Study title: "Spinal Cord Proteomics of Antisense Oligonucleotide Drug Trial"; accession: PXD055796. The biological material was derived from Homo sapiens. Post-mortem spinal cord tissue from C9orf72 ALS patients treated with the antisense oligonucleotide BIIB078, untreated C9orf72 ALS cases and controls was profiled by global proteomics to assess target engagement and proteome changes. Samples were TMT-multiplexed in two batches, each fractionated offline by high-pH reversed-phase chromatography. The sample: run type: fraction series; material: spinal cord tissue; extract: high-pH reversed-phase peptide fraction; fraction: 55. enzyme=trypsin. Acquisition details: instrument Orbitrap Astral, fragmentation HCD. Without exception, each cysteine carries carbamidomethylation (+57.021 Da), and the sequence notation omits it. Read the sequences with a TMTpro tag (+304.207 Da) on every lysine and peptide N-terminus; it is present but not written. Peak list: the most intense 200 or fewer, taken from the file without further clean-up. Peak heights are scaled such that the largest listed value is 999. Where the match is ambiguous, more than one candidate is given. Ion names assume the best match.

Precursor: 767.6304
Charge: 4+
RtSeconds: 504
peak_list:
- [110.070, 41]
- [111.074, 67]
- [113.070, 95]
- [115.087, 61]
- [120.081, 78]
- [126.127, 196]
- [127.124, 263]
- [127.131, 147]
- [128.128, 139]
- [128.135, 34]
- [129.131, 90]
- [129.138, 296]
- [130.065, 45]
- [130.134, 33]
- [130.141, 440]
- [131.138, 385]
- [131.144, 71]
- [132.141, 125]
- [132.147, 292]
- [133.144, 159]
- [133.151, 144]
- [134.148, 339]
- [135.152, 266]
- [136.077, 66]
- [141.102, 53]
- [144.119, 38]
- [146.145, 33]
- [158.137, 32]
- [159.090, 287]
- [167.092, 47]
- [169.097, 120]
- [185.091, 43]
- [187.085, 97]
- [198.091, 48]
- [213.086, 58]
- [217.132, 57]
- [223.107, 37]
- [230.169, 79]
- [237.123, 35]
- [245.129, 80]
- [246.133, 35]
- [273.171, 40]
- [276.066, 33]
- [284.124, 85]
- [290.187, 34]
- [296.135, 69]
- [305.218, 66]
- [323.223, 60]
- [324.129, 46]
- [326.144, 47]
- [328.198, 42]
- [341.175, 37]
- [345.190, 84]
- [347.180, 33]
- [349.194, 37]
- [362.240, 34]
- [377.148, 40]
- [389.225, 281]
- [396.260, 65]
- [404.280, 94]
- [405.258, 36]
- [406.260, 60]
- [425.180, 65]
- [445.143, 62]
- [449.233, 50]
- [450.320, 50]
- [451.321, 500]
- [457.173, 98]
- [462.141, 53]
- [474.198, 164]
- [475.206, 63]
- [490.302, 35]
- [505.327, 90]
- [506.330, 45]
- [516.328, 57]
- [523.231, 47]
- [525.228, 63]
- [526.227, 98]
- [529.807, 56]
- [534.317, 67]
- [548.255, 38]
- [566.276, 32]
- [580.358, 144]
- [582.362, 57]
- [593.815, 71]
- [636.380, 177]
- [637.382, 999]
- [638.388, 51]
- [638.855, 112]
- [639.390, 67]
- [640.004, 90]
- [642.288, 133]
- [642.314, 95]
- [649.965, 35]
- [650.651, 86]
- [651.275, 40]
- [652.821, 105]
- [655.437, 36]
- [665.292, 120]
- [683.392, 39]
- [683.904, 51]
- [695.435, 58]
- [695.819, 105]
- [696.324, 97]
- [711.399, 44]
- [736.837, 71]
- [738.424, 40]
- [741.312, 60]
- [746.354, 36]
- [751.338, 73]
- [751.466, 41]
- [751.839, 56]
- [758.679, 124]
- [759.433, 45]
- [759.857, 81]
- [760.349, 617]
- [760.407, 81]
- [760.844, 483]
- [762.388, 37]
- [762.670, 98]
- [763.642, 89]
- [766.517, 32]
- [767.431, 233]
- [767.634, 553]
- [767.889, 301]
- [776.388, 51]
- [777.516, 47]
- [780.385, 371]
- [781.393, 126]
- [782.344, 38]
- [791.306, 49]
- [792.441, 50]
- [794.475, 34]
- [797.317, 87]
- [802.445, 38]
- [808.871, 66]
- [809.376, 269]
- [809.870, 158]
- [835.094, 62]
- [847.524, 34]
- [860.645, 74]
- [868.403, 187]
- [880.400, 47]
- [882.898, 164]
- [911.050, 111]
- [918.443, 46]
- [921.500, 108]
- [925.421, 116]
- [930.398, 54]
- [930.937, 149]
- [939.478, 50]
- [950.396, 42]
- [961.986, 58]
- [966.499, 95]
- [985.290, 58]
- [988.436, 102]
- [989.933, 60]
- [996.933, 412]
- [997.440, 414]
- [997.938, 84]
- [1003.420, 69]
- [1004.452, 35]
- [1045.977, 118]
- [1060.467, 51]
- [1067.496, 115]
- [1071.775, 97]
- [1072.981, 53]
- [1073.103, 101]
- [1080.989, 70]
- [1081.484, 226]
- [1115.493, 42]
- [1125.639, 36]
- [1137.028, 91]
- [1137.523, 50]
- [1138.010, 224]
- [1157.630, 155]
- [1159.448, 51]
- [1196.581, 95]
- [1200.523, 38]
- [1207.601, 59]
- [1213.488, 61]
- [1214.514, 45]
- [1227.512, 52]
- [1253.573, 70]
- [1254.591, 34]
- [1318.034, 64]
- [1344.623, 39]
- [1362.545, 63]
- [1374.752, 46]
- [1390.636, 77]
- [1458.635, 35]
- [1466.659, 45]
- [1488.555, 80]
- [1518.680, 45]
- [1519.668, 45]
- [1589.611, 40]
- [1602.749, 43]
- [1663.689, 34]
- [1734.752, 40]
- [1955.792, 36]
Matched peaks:
mz,ion
110.070,immonium H
120.081,immonium F
126.127,reporter ion
127.124,reporter ion
127.131,reporter ion
128.128,reporter ion
128.135,reporter ion
129.131,reporter ion
129.138,reporter ion
130.134,reporter ion
130.141,reporter ion
131.138,reporter ion
131.144,reporter ion
132.141,reporter ion
132.147,reporter ion
133.144,reporter ion
133.151,reporter ion
134.148,reporter ion
135.152,reporter ion
159.090,immonium W
284.124,internal DPA
296.135,internal TGH
324.129,internal GHE
328.198,internal LR[Deamidated]G
389.225,y4-NH3++
406.260,b1
425.180,internal ETGH
451.321,y1
462.141,internal CDW
474.198,internal WETG
475.206,internal WETG iso1
505.327,b2
506.330,b2 iso1
529.807,y7-NH3++
580.358,y2
637.382,y3
638.388,y3 iso1
642.288,internal PFNDPA
695.819,b9++
696.324,b9++ iso1
751.338,b10-H2O++
751.839,b10-H2O++ iso1
760.349,b10++
760.844,b10++ iso1
762.388,b4-H2O
767.634,parent++++
767.889,parent++++ iso1
780.385,b4
781.393,b4 iso1
794.475,y4
808.871,b11++
988.436,b14-NH3++
996.933,b14++
997.440,b14++ iso1
997.938,b14++ iso2
1080.989,b16++
1253.573,b8
1390.636,b9
Proposed peptide: TVCDWETGHEPFNDPALR[Deamidated]GEK - 0.98
Mods: citrullination on R18 | Elemental formula: C122[13C]14H205N31[15N]4O43S | Monoisotopic mass: 3066.5002 Da | Share of listed intensity explained: 53% | Taxon: Homo sapiens